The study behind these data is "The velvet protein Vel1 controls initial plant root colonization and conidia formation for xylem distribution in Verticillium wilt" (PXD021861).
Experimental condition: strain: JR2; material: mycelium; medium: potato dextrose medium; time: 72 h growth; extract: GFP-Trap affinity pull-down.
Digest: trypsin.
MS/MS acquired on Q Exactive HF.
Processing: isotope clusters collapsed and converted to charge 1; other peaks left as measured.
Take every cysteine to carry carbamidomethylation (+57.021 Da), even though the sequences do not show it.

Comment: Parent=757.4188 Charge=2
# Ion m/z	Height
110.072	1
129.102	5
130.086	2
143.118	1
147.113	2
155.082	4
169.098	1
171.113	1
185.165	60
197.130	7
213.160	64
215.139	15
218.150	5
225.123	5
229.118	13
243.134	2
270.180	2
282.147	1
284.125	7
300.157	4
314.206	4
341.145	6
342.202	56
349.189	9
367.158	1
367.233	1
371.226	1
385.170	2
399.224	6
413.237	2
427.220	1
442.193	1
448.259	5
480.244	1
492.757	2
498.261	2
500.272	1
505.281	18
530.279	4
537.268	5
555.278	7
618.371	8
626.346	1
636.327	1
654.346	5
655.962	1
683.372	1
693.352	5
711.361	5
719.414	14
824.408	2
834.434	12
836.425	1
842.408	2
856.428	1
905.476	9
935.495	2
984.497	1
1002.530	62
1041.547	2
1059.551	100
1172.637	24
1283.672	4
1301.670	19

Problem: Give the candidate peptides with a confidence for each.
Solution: IVEIGPADTLGVMAK (confidence 0.99)

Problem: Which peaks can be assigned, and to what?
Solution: [(129.102, "y1-H2O"), (130.086, "y1-NH3"), (143.118, "int IG-CO"), (147.113, "y1"), (155.082, "int GP"), (169.098, "int PA"), (171.113, "int IG"), (185.165, "a2"), (197.130, "int TL-H2O"), (213.160, "b2"), (215.139, "int TL"), (218.150, "y2"), (225.123, "int EI-H2O"), (229.118, "int VE"), (243.134, "int EI"), (270.180, "int LGV"), (282.147, "int EIG-H2O"), (284.125, "int PAD"), (300.157, "int EIG"), (314.206, "a3"), (341.145, "int GPAD"), (342.202, "b3"), (349.189, "y3"), (371.226, "int TLGV"), (385.170, "int PADT"), (399.224, "int VEIG"), (448.259, "y4"), (505.281, "y5"), (530.279, "y11++"), (555.278, "int PADTLG"), (618.371, "y6"), (719.414, "y7"), (834.434, "y8"), (905.476, "y9"), (1002.530, "y10"), (1041.547, "y11-H2O"), (1059.551, "y11"), (1172.637, "y12"), (1283.672, "y13-H2O"), (1301.670, "y13")]

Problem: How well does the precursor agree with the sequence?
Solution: The expected m/z is 757.4184, making the error +0.6 ppm.

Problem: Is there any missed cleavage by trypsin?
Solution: None present.

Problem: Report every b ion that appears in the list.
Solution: b2 and b3.